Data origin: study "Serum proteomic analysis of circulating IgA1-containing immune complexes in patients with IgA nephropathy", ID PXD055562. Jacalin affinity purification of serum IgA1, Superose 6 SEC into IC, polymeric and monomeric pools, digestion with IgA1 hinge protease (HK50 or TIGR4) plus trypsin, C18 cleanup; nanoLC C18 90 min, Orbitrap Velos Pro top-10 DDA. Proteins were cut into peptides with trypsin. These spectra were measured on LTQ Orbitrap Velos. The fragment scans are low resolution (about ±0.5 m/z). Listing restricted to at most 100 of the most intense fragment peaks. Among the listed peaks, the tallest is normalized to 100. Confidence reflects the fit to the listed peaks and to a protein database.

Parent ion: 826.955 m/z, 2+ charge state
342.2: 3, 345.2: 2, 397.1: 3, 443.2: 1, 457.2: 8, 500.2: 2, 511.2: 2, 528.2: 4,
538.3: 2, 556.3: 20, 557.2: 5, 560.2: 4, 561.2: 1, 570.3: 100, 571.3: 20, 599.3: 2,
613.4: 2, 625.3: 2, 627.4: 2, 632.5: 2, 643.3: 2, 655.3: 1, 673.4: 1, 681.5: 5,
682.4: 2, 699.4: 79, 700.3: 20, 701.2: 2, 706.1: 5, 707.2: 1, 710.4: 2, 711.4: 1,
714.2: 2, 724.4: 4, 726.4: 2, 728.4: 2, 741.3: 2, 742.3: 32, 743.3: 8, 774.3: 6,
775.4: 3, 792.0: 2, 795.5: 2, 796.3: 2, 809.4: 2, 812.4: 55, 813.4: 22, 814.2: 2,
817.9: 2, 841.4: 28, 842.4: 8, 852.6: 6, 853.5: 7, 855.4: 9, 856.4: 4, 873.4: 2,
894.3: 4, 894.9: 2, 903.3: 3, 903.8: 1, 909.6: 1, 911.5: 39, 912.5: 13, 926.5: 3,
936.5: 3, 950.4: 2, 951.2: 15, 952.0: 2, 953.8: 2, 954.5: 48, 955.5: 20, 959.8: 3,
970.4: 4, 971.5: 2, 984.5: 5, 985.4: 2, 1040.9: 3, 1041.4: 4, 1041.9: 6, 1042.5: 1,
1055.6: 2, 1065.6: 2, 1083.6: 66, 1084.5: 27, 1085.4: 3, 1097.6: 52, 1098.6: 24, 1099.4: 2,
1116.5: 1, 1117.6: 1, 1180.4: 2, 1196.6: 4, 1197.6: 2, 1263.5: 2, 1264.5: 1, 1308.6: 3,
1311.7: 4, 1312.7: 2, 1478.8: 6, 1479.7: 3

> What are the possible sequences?
LEVDVWVIEPQGLR - 0.99

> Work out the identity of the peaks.
m/z 570.3: y5
m/z 699.4: y6
m/z 1083.6: b9
m/z 812.4: y7
m/z 1097.6: y9
m/z 954.5: b8
m/z 911.5: y8
m/z 742.3: b6
m/z 841.4: b7
m/z 1084.5: b9 isotope
m/z 1098.6: y9 isotope
m/z 813.4: y7 isotope
m/z 955.5: b8 isotope
m/z 571.3: y5 isotope
m/z 700.3: y6 isotope
m/z 556.3: b5
m/z 912.5: y8 isotope
m/z 842.4: b7 isotope
m/z 743.3: b6 isotope
m/z 457.2: b4
m/z 1478.8: b13
m/z 557.2: b5 isotope
m/z 1196.6: y10
m/z 528.2: a5
m/z 1311.7: y11
m/z 724.4: b6-H2O
m/z 342.2: b3
m/z 936.5: b8-H2O
m/z 926.5: a8
m/z 1479.7: b13 isotope
m/z 1308.6: b11
m/z 1312.7: y11 isotope
m/z 538.3: b5-H2O
m/z 817.9: prec-H2O²⁺
m/z 1197.6: y10 isotope

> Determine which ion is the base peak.
What appears at m/z 570.3 is y5, namely the last 5 residues (PQGLR), charge 1+.

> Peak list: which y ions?
y5, y6, y7, y8, y9, y10 and y11.

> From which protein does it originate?
Inter-alpha-trypsin inhibitor heavy chain H2 (ITIH2, P19823), residues 209 to 222.

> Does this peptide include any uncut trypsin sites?
No, none.